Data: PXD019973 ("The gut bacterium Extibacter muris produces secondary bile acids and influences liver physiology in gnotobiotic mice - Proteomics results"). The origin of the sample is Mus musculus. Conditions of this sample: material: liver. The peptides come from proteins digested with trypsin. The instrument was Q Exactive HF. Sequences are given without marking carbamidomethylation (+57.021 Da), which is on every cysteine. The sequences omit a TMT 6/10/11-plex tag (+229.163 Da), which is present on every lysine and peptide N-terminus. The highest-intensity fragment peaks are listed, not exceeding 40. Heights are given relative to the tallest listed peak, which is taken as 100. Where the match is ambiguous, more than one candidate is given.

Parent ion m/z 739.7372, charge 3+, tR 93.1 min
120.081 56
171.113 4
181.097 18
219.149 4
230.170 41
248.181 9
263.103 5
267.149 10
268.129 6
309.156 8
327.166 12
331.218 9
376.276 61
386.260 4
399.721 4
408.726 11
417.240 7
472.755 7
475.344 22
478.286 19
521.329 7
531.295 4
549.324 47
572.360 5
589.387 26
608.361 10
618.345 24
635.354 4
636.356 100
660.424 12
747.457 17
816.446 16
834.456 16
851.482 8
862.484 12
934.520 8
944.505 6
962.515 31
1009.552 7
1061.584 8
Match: TFASPTQVFFDSANVK
Confidence in the match: 0.99
Alternatives: none
PTMs: only the fixed ones | Mass error: +0.7 ppm | Bond coverage: 14 of 15 | Protein: ATP synthase F(1) complex subunit delta, mitochondrial (Atp5f1d, Q9D3D9) | Species: Mus musculus | Observed mass: 2216.190 Da
Ion assignments: 376.276 y1, 475.344 y2, 589.387 y3, 660.424 y4, 747.457 y5, 862.484 y6, 1009.552 y7, 331.218 b1, 478.286 b2, 549.324 b3, 636.356 b4, 834.456 b6, 962.515 b7, 1061.584 b8, 572.360 y3-NH3, 618.345 b4-H2O, 816.446 b6-H2O, 944.505 b7-H2O, 521.329 a3, 608.361 a4, 934.520 a7, 263.103 int. FD, 309.156 int. PTQ-H2O, 327.166 int. PTQ, 120.081 imm F, 230.170 tag ion